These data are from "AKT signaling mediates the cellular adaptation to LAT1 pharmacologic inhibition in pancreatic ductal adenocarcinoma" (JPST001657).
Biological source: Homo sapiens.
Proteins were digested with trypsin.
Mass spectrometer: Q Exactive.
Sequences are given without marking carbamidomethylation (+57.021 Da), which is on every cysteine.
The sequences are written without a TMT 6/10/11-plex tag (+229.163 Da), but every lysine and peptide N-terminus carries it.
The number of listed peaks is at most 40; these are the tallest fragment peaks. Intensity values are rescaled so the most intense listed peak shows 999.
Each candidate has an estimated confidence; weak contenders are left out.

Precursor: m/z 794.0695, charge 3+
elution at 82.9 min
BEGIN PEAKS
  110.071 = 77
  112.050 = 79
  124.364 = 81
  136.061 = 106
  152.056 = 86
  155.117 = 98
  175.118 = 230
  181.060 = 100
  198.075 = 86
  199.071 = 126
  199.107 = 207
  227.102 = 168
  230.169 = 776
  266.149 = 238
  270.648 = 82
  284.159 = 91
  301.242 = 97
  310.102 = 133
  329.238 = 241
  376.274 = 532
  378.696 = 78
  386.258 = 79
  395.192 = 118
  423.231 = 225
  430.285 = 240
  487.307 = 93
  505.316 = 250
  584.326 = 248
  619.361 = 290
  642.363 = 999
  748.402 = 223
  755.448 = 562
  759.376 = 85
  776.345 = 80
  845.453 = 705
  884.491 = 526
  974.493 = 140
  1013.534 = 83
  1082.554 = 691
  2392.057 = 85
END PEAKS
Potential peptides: {"VTPDIEES[+79.9663]LLEPENEK": "99%"}
Monoisotopic mass: 2379.1864 Da
Mass error: +0.1 ppm
Explained intensity: 75%
Bond coverage: 12 of 15
Protein match: Scaffold attachment factor B2 (SAFB2, Q14151)
Location: 200-215
Protein's organism: Homo sapiens
Residues the ladder does not order: P3-D4, S8-L10
What each peak is:
BEGIN PEAKS
  110.071 = 77 (?)
  112.050 = 79 (?)
  124.364 = 81 (?)
  136.061 = 106 (?)
  152.056 = 86 (?)
  155.117 = 98 (?)
  175.118 = 230 (?)
  181.060 = 100 (?)
  198.075 = 86 (?)
  199.071 = 126 (?)
  199.107 = 207 (internal-TP)
  227.102 = 168 (internal-EP)
  230.169 = 776 (cleaved tag)
  266.149 = 238 (?)
  270.648 = 82 (?)
  284.159 = 91 (?)
  301.242 = 97 (a1)
  310.102 = 133 (?)
  329.238 = 241 (b1)
  376.274 = 532 (y1)
  378.696 = 78 (?)
  386.258 = 79 (?)
  395.192 = 118 (?)
  423.231 = 225 (y5++)
  430.285 = 240 (b2)
  487.307 = 93 (y2-H2O)
  505.316 = 250 (y2)
  584.326 = 248 (?)
  619.361 = 290 (y3)
  642.363 = 999 (b4)
  748.402 = 223 (y4)
  755.448 = 562 (b5)
  759.376 = 85 (?)
  776.345 = 80 (?)
  845.453 = 705 (y5)
  884.491 = 526 (b6)
  974.493 = 140 (y6)
  1013.534 = 83 (b7)
  1082.554 = 691 (b8-H3PO4)
  2392.057 = 85 (?)
END PEAKS